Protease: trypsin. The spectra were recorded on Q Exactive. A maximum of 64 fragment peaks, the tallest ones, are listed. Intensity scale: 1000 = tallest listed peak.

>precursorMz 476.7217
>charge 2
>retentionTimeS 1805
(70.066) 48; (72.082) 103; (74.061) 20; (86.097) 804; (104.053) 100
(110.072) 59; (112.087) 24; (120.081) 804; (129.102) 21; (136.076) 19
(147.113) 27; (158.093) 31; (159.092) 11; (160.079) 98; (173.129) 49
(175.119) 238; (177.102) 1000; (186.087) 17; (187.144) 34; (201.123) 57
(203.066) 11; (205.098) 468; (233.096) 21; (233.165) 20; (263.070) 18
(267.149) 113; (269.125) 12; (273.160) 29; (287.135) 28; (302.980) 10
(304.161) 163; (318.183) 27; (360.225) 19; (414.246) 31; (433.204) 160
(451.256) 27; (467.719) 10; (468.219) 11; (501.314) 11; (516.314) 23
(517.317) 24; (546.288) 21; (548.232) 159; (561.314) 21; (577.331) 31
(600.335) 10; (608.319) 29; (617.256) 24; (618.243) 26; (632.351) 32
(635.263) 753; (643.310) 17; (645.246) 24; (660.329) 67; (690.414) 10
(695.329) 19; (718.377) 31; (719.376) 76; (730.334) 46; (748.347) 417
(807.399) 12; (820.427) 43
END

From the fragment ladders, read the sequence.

A precursor at m/z 476.7217 with charge 2+ means a neutral mass of 951.429 Da.

y series, C-terminal residue first, counted from water plus a proton (19.018):
y1 175.119: +156.101 = R
y2 304.161: +129.042 = E
y3 433.204: +129.043 = E
y4 548.232: +115.028 = D
y5 635.263: +87.031 = S
y6 748.347: +113.084 = L/I
Subtracting the last y ion from MH+: 204.09 = maybe F + G; order not shown

From a start of one proton (1.007), the b ions read from the N-terminal end:
b2 205.098: +204.091 = maybe F + G; order not shown
b3 318.183: +113.085 = L/I

Reading, N- to C-terminus: [204.091]LSDEER (unresolved stretches are given as masses). Mass does not tell L from I, so L stands for either.

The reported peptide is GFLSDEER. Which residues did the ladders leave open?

The gap of 204.091 is GF, calculated 204.090.
The peptide's calculated mass is 951.430 Da.

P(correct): 0.99
Annotation:
  175.119 y1
  304.161 y2
  433.204 y3
  548.232 y4
  635.263 y5
  748.347 y6
  205.098 b2
  318.183 b3
  158.093 y1-NH3
  287.135 y2-NH3
  617.256 y5-H2O
  618.243 y5-NH3
  730.334 y6-H2O
  177.102 a2
  467.719 parent-H2O 2+
  173.129 internal LS-CO
  201.123 internal LS
  203.066 internal SD
  86.097 imm. L/I
  112.087 imm. R-NH3
  120.081 imm. F
  468.219 parent-H2O 2+ isotope